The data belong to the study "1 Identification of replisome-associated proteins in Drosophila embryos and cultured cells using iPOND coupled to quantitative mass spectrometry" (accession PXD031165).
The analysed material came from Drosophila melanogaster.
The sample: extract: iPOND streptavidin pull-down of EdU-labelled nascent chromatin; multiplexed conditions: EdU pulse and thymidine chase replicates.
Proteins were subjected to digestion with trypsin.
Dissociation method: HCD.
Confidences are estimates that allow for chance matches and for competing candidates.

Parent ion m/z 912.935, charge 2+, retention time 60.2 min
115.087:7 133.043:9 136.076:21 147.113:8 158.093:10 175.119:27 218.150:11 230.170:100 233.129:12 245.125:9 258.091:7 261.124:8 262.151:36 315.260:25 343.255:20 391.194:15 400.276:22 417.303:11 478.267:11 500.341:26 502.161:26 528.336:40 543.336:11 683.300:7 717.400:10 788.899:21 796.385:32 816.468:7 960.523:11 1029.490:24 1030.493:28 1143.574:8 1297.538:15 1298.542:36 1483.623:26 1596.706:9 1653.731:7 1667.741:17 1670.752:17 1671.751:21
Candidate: [TMT6plex]-IGQPC[Carbamidomethyl]EDIYEESR
Chance of being right: 99%
Modifications: a TMT 6/10/11-plex tag on the N-terminus and carbamidomethylation on C5 | Elemental formula: C74[13C]4H122N19[15N]O28S | Calculated monoisotopic mass: 1823.8563 Da | Intensity explained: 65% | Bond coverage: 8 of 12 | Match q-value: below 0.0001 | Order taken from the database: P4-D7, Y9-E10
Fragment matches:
y1 175.119
y2 262.151
y3 391.194
y5 683.300
y6 796.385
y10 1297.538
b1 343.255
b2 400.276
b3 528.336
b7 1029.490
y1-NH3 158.093
y2-NH3 245.125
a1 315.260
a3 500.341
int(PC[Carbamidomethyl]) 258.091
int(PC[Carbamidomethyl]ED) 502.161
Imm-C(cam) 133.043
Imm-Y 136.076
intact tag 230.170
b7+i 1030.493